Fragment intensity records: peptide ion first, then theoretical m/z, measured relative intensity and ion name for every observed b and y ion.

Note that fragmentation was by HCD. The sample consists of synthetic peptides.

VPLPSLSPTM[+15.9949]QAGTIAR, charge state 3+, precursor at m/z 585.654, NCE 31
175.119	39	y1
197.128	40	b2
230.648	1	y4^2
246.156	15	y2
310.213	18	b3
358.706	3	y7^2
359.240	11	y3
407.265	3	b4
432.224	7	y8^2
460.288	12	y4
482.748	3	y9^2
494.297	5	b5
517.309	100	y5
531.274	10	y10^2
574.790	1	y11^2
588.346	68	y6
607.381	7	b6
674.848	1	y13^2
694.413	22	b7
716.405	42	y7
723.375	8	y14^2
863.440	9	y8
892.514	24	b9
964.488	6	y9
1039.549	9	b10
1061.541	4	y10
1148.573	1	y11
1167.608	1	b11

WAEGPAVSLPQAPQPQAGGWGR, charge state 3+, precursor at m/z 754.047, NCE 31
175.119	29	y1
232.140	4	y2
238.124	1	y4^2
366.183	1	y7^2
387.166	5	b3
414.709	21	y8^2
444.188	2	b4
475.241	2	y4
478.738	1	y9^2
527.265	13	y10^2
532.263	8	y5
562.783	6	y11^2
603.300	19	y6
612.278	7	b6
675.339	15	y13^2
731.358	9	y7
798.378	1	b8
828.411	100	y8
908.976	4	y18^2
911.462	16	b9
937.487	1	y19^2
956.470	2	y9
1008.515	1	b10
1037.527	18	y21^2
1053.522	49	y10
1124.560	15	y11
1207.611	5	b12
1252.618	5	y12
1349.671	5	y13

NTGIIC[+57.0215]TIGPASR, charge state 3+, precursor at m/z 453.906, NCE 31
175.119	44	y1
215.624	7	y4^2
216.098	12	b2
244.135	10	y5^2
262.151	4	y2
273.119	21	b3
300.677	2	y6^2
333.188	14	y3
351.201	4	y7^2
386.203	10	b4
430.241	34	y4
487.262	100	y5
487.758	1	y9^2
499.287	8	b5
544.300	1	y10^2
572.811	1	y11^2
600.346	17	y6
623.335	4	y12^2
659.318	1	b6
701.394	11	y7
760.366	3	b7
861.425	5	y8
873.450	2	b8
930.471	1	b9

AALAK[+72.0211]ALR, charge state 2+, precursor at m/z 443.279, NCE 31
143.081	67	b2
175.119	17	y1
256.166	60	b3
280.182	2	y4^2
288.203	5	y2
327.203	36	b4
356.224	1	b7^2
359.240	14	y3
372.242	1	y6^2
527.319	1	b5
559.356	68	y4
598.356	1	b6
630.393	100	y5
711.440	1	b7
743.477	54	y6

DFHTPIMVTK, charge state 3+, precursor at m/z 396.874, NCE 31
147.113	52	y1
174.118	6	y3^2
239.638	9	y4^2
248.160	89	y2
251.108	4	b4^2
263.103	2	b2
299.635	18	b5^2
344.707	2	y6^2
347.229	60	y3
395.231	2	y7^2
400.162	16	b3
463.760	3	y8^2
471.231	3	b8^2
478.269	100	y4
501.209	45	b4
537.294	3	y9^2
591.353	7	y5
598.262	8	b5
688.406	9	y6
711.346	27	b6
789.454	1	y7
842.387	3	b7
926.513	1	y8
941.455	1	b8